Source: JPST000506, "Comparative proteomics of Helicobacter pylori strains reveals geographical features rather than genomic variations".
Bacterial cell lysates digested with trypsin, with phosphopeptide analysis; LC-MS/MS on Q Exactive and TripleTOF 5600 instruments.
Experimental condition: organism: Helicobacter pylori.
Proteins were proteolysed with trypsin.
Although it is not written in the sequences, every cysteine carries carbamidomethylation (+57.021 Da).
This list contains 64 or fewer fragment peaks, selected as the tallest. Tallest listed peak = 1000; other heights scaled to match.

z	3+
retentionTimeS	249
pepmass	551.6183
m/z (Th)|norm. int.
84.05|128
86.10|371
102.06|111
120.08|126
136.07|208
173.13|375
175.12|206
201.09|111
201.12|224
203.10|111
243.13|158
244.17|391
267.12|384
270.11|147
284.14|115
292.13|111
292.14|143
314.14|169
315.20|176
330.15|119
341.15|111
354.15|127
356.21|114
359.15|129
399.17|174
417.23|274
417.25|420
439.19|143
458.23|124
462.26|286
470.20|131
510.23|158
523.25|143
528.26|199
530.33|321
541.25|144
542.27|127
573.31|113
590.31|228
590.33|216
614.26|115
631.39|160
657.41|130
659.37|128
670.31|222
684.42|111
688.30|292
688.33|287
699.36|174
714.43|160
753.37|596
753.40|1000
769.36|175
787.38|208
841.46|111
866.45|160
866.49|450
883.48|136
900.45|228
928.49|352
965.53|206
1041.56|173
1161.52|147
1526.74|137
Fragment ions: imm. Y (136.07), a2 (173.13), b2 (201.12), y2 (244.17), y3 (315.20), internal ESAA (359.15), internal YQFA (510.23), y5-NH3 (573.31), y5 (590.33), b7-H2O (670.31), b7 (688.30), y6 (753.40), b8-H2O (769.36), b8 (787.38), y7 (866.49), y8 (965.53)
Putative peptide: SLESAAEVLYQFAPK
ID confidence: near certain, 99%
Close rivals: n/a
PTMs: none
Calculated mass: 1651.8457 Da
Cleavages seen: 7 of 14
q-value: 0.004